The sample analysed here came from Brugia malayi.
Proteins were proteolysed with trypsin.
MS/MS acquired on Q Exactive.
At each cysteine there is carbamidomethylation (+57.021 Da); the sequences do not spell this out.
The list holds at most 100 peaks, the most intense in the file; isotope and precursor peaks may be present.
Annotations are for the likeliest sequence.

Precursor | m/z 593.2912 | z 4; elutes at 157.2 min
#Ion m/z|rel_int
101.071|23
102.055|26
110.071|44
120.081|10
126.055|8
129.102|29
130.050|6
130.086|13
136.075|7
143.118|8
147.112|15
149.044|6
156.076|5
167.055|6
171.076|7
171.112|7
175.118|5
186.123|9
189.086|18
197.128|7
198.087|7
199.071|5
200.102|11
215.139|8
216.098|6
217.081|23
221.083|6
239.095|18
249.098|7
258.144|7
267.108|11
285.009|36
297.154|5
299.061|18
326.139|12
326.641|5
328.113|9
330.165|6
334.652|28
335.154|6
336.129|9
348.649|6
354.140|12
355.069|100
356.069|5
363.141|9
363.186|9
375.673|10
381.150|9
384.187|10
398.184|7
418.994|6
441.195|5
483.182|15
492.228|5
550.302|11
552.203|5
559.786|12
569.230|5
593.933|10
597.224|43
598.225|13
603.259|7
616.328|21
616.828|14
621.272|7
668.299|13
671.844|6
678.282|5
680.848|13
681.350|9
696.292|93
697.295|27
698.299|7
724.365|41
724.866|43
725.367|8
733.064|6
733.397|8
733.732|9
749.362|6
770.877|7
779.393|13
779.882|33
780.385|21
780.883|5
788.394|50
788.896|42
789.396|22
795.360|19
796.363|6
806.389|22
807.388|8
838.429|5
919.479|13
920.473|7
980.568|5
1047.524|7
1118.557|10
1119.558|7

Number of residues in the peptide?
Peptide length = 21 residues.

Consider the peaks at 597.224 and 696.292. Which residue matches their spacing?
Gap: 99.068 | Match: valine (V) | Residue mass: 99.068

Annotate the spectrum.
y1 +K = 147.112; y3 +SE = 363.186; y4 +E = 492.228; y5 +E = 621.272; y6 +K = 749.362; y7 +G = 806.389; y9 +QL = 1047.524; y10 +A = 1118.557; y10++ = 559.786; y11++ +L = 616.328; y12++ +E = 680.848; y13++ +S = 724.365; y14++ +Q = 788.394; b2 +SE = 217.081; b3 +H = 354.140; b4 +E = 483.182; b5 +N = 597.224; b6 +V = 696.292; b6++ = 348.649; b7 +V = 795.360; b7++ = 398.184; y1-H2O = 129.102; y1-NH3 = 130.086; y2-H2O = 258.144; y5-H2O = 603.259; y12-H2O++ = 671.844; y14-H2O++ = 779.393; y14-NH3++ = 779.882; b2-H2O = 199.071; b3-H2O = 336.129; b6-H2O = 678.282; a2 = 189.086; a5 = 569.230; a6 = 668.299; int LG-CO = 143.118; int LG = 171.112; int GK = 186.123; int QS-H2O = 198.087; int AQ = 200.102; int QS = 216.098; int EH-H2O = 249.098; int EH = 267.108; int SEL = 330.165; int HEN-H2O = 363.141; int HEN = 381.150; Q immonium = 101.071; E immonium = 102.055; H immonium = 110.071; b5 13C = 598.225; y11++ 13C = 616.828; y12++ 13C = 681.350; b6 13C = 697.295; b6 13C2 = 698.299; y13++ 13C = 724.866; y13++ 13C2 = 725.367; y14-NH3++ 13C = 780.385; y14-NH3++ 13C2 = 780.883; y14++ 13C = 788.896; y14++ 13C2 = 789.396; b7 13C = 796.363; y7 13C = 807.388; y10 13C = 1119.558

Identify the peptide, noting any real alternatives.
SEHENVVQSELAQLGKEESEK (99%)

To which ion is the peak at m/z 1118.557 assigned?
It is y10 at m/z 1118.557: the last 10 residues (AQLGKEESEK), charge 1+.